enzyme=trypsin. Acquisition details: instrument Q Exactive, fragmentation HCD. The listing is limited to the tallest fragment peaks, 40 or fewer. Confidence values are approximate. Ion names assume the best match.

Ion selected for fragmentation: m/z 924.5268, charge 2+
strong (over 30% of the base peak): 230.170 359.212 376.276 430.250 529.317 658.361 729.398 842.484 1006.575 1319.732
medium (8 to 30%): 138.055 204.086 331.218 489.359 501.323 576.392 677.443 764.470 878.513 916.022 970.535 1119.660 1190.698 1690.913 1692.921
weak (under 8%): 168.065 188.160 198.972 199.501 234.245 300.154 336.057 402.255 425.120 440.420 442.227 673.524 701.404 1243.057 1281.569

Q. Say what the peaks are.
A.
230.170 → cleaved tag
300.154 → int AVE
331.218 → a1
359.212 → b1
376.276 → y1
402.255 → a2
430.250 → b2
442.227 → int EAIQ
489.359 → y2
501.323 → a3
529.317 → b3
576.392 → y3
658.361 → b4
677.443 → y4
701.404 → a5
729.398 → b5
764.470 → y5
842.484 → b6
878.513 → y6
916.022 → prec-NH3^2+
970.535 → b7
1006.575 → y7
1119.660 → y8
1190.698 → y9
1319.732 → y10

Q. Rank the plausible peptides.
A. [TMT6plex]-EAVEAIQNSTSIK[TMT6plex]
Probability: 0.99